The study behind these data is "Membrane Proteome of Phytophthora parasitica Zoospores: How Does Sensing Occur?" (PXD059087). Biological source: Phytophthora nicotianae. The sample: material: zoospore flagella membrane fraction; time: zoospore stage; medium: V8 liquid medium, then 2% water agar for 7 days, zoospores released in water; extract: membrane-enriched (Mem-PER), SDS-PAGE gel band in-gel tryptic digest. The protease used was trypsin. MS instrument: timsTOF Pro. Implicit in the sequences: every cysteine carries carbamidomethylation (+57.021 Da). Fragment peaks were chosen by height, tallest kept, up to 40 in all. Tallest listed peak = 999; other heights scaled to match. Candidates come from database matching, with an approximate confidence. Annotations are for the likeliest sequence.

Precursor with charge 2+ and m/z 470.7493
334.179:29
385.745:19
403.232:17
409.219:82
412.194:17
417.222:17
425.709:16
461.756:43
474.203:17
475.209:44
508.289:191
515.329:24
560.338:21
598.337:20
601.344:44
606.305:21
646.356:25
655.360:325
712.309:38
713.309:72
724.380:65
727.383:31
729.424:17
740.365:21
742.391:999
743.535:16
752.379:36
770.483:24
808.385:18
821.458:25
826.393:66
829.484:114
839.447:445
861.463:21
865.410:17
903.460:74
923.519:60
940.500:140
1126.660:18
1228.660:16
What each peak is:
y3 +AYR	409.219
y4 +V	508.289
y5 +F	655.360
y6 +S	742.391
y7 +P	839.447
y6-H2O	724.380
int(SFV)	334.179
Shortlist:
1. TPSFVAYR (very strong)
Mods: none
Elemental formula: C44H65N11O12
Calculated monoisotopic mass: 939.4814 Da
Precursor mass error: +2.8 ppm
Intensity explained: 65%
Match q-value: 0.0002
Order not shown by the fragments: A6-R8